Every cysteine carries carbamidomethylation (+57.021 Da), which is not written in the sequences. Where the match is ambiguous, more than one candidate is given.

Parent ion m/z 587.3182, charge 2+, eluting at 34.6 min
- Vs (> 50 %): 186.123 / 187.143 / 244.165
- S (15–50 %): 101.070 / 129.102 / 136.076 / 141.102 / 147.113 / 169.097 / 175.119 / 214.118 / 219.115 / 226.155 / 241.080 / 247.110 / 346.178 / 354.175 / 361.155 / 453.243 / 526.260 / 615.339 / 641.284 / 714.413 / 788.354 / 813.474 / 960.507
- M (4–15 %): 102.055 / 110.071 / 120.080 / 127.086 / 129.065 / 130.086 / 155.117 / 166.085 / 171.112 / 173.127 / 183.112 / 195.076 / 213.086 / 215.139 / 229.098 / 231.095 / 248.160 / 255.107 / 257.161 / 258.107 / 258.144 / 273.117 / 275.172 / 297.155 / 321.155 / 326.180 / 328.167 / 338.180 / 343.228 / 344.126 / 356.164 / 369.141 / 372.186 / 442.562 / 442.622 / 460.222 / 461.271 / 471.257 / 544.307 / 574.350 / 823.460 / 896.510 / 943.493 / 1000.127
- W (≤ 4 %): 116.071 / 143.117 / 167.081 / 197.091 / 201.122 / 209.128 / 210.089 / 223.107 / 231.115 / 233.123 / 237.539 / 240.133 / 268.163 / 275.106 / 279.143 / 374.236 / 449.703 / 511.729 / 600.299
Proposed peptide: NVM(ox)VVAGGSVPK
Certainty: very strong, 99%
Formula: C50H88N14O16S; Calculated mass: 1172.6223 Da; Mass error: -0.4 ppm; Backbone bonds with an ion: 8 of 11; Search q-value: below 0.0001; From protein: DUF5940 domain-containing protein (HMPREF9195_01244, A0AA87TGM3); Location: 279-290; Precursor neutral mass: 1172.622 Da
Marked peaks:
m/z 147.11: y1
m/z 244.17: y2
m/z 343.23: y3
m/z 544.31: y6
m/z 615.34: y7
m/z 714.41: y8
m/z 813.47: y9
m/z 960.51: y10
m/z 214.12: b2
m/z 361.16: b3
m/z 460.22: b4
m/z 129.10: y1-H2O
m/z 130.09: y1-NH3
m/z 226.16: y2-H2O
m/z 943.49: y10-NH3
m/z 197.09: b2-NH3
m/z 297.16: b3-CH4SO
m/z 344.13: b3-NH3
m/z 186.12: a2
m/z 273.12: internal-AGGS
m/z 346.18: internal-VM(ox)V

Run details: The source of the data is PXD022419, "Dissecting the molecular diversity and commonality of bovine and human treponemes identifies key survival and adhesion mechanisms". Sample details: material: cell pellet. Proteolytic enzyme: trypsin. What were the spectra measured on? Q Exactive.